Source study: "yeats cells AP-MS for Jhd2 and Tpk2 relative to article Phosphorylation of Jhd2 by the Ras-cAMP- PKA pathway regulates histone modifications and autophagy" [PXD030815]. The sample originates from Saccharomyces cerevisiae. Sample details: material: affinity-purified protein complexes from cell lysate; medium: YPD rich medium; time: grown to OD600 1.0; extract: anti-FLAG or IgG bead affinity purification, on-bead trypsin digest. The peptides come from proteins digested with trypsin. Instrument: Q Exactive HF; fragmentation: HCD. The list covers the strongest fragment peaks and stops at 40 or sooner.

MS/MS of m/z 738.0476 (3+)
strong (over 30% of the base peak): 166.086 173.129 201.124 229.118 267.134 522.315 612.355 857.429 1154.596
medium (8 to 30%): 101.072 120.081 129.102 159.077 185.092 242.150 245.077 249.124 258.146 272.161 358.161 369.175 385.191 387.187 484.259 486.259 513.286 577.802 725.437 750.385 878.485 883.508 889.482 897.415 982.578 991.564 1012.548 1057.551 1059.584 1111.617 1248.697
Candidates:
  SAISTQLDEIPSIGYDPHLR (90%)
Modifications: none; Molecular formula: C97H154N26O33; Theoretical neutral mass: 2211.1172 Da; Share of listed intensity explained: 29%; Bond coverage: 6 of 19; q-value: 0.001; Taxon: Saccharomyces cerevisiae; Observed mass: 2211.121 Da; Peptide ends: one end was not made by the enzyme
Fragment assignments:
mz,ion
101.072,imm(Q)
159.077,b2
258.146,int SIG
272.161,b3
358.161,int LDE
522.315,y4
577.802,y10²⁺
857.429,y7
1057.551,y9
1154.596,y10